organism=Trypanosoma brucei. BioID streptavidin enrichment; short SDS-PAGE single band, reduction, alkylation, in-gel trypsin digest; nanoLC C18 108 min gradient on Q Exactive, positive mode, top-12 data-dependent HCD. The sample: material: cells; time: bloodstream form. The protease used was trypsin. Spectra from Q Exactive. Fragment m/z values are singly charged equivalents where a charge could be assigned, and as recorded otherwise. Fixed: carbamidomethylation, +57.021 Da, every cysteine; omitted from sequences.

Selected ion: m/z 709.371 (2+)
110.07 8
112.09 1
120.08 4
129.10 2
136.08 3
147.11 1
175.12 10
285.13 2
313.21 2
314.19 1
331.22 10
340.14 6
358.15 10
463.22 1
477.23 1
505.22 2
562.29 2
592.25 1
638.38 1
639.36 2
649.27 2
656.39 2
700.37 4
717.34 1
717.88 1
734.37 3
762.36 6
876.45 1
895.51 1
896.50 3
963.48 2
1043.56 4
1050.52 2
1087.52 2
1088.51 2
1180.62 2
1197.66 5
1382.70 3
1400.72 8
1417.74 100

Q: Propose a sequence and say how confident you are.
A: GYHFSGIPLDRR
Estimated confidence: almost certain

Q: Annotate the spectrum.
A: y1 at 175.12, y2 at 331.22, y5 at 656.39, y10 at 1197.66, b3 at 358.15, b4 at 505.22, b5 at 592.25, b6 at 649.27, b7 at 762.36, b10 at 1087.52, y2-H2O at 313.21, y2-NH3 at 314.19, y5-H2O at 638.38, y5-NH3 at 639.36, y8-H2O at 895.51, y8-NH3 at 896.50, y9-NH3 at 1043.56, y10-NH3 at 1180.62, b3-H2O at 340.14, a4 at 477.23, a7 at 734.37, prec-H2O++ at 700.37, prec at 1417.74, HF internal at 285.13, H immonium at 110.07, R-NH3 immonium at 112.09, F immonium at 120.08, Y immonium at 136.08

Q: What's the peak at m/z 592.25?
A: Assignment for m/z 592.25: b5, i.e. the first 5 residues (GYHFS), charge 1+.